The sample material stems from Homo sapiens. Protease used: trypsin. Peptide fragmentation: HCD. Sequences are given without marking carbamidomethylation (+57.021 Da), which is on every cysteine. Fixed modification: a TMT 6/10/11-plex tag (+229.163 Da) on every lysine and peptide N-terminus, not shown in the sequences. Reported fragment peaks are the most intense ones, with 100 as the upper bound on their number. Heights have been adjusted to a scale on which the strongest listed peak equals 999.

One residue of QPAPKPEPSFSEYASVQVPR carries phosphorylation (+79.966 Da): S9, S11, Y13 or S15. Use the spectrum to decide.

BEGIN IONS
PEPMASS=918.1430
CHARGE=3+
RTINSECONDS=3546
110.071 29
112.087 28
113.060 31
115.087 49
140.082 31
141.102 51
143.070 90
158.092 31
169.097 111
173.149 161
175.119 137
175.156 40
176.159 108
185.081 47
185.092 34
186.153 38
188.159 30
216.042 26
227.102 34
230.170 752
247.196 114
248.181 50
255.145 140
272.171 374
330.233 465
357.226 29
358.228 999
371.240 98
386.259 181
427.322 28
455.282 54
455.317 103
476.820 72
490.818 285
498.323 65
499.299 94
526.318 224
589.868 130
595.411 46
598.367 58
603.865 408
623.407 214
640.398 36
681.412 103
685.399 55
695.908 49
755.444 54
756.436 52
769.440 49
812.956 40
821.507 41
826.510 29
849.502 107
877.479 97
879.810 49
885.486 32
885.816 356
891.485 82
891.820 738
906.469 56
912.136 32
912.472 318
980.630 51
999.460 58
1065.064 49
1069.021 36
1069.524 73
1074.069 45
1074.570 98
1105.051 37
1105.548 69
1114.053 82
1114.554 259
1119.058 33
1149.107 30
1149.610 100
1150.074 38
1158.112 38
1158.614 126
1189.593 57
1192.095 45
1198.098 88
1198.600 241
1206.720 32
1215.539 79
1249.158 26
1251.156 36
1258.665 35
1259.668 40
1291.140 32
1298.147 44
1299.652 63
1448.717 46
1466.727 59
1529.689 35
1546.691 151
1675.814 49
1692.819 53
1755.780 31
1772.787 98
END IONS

QPAPKPEPSFSEY(ph)ASVQVPR, with Y13 as the site. Judged by b11²⁺ at 812.956, b12²⁺ at 877.479 and y8 at 999.460, the fit is to Y13 and not to S11. Judged by y6 at 685.399 and y7 at 756.436, the fit is to Y13 and not to S15. The ions b12²⁺ at 877.479, y8 at 999.460 and y10 at 1215.539 fit Y13 and not S9.

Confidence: 0.99
Assigned peaks:
- immonium R-NH3, 112.087
- int PA-CO, 141.102
- y1-NH3, 158.092
- int PA, 169.097
- y1, 175.119
- int PS, 185.092
- immonium Y(ph), 216.042
- int PE, 227.102
- tag ion, 230.170
- y2-NH3, 255.145
- y2, 272.171
- a1, 330.233
- b1, 358.228
- y3, 371.240
- int PK-CO, 427.322
- b2, 455.282
- int PK, 455.317
- b5²⁺, 490.818
- a3, 498.323
- y4, 499.299
- b3, 526.318
- y5, 598.367
- b7²⁺, 603.865
- int PAPK, 623.407
- int PKPE, 681.412
- y6, 685.399
- b9²⁺, 695.908
- y7, 756.436
- b10²⁺, 769.440
- b11²⁺, 812.956
- int PAPKPE, 849.502
- b12²⁺, 877.479
- precursor-H3PO4³⁺, 885.486
- precursor-H2O³⁺, 912.136
- precursor-NH3³⁺, 912.472
- b5, 980.630
- y8, 999.460
- b15-H2O²⁺, 1069.021
- b15-NH3²⁺, 1069.524
- y17-H2O²⁺, 1105.051
- y17-NH3²⁺, 1105.548
- y17²⁺, 1114.053
- b16-NH3²⁺, 1119.058
- y19-NH3²⁺, 1189.593
- y19²⁺, 1198.098
- y19²⁺ M+1, 1198.600
- b7, 1206.720
- y10, 1215.539
- y13, 1546.691
- y15, 1772.787